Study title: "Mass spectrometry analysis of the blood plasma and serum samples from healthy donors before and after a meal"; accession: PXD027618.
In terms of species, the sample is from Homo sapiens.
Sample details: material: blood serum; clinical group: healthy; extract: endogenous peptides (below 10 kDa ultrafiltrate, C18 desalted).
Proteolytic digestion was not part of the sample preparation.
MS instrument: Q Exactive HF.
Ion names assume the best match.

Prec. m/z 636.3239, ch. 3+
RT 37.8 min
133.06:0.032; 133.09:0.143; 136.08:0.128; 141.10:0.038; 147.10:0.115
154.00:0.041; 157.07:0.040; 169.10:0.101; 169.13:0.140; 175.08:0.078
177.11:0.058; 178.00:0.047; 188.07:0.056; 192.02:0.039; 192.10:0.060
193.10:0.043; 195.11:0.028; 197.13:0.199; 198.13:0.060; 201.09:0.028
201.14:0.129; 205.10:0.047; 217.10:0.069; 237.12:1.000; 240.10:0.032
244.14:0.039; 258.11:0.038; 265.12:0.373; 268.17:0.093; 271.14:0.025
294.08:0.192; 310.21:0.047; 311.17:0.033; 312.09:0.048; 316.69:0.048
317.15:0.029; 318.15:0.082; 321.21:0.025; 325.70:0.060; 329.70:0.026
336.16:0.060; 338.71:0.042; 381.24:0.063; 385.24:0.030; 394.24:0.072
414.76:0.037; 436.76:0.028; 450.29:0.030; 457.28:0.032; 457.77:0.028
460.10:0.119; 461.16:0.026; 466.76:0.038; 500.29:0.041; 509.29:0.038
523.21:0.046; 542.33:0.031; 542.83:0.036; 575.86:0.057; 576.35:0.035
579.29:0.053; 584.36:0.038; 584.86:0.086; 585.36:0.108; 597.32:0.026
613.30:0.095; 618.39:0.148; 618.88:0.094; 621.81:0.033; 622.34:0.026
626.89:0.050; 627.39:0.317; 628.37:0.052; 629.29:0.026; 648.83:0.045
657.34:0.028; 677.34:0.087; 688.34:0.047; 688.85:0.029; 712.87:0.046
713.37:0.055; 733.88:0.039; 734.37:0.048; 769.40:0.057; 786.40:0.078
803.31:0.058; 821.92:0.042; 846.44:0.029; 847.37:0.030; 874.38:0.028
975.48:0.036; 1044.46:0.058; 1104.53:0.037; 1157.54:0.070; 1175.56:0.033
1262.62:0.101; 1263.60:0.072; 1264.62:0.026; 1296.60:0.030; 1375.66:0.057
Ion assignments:
- 613.30: y5
- 975.48: y8 +KAY
- 1104.53: y9 +E
- 1175.56: y10 +A
- 1262.62: y11 +S
- 688.34: y12++ +I
- 786.40: y14++ +PV
- 821.92: y15++ +A
- 265.12: b2 +TY
- 336.16: b3 +A
- 1157.54: y10-H2O
- 579.29: y10-H2O++
- 237.12: a2
- 268.17: internal-APV
- 310.21: internal-PVI
- 597.32: internal-PVISAE
- 136.08: Y immonium
Assignment: TYAPVISAEKAYHEQLS
Confidence: very strong
Next best: n/a
Modified residues: none | Elemental formula: C86H131N21O28 | Calculated monoisotopic mass: 1905.9472 Da | Precursor mass error: +1.4 ppm | Explained intensity: 32% | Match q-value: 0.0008 | Measured neutral mass: 1905.950 Da | Residues whose order the peaks leave open: T1-Y2, P4-V5, K10-Y12, H13-S17